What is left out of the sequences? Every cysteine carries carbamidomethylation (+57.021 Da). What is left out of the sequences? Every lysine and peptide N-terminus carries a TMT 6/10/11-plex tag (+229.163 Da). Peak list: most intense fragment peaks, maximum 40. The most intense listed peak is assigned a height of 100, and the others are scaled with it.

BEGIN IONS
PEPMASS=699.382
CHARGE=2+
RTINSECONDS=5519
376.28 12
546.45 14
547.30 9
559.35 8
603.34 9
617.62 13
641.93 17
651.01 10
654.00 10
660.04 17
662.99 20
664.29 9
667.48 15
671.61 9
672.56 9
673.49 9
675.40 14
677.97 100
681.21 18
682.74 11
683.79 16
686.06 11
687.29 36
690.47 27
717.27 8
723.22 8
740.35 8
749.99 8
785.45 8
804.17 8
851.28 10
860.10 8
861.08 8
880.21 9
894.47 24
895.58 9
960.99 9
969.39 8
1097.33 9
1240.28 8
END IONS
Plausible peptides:
1. AFVQFCIQR | 0.90
Monoisotopic mass: 1396.7488 Da; Share of listed intensity explained: 12%; Bond coverage: 3 of 8; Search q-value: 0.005; Protein: Glutamine-dependent NAD(+) synthetase (NADSYN1, Q6IA69); Residues: 549-557; Stretches of unproven order: F2-V3, F5-R9
Ion assignments: b4 675.40, precursor-H2O^2+ 690.47, y5 723.22, y6 851.28, y8 1097.33

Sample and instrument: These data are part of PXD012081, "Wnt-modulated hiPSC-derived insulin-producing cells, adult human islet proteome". In terms of species, the sample is from Homo sapiens. The sample: run type: fraction series; material: hiPSC-derived pancreatic endocrine cells and adult pancreatic islets (mixed in TMT pool); extract: basic pH reversed-phase peptide fraction. The proteins were cleaved with trypsin. The instrument in this experiment was Orbitrap Fusion; ions were fragmented by CID. Fragment masses are of low resolution, good to about 0.5 m/z.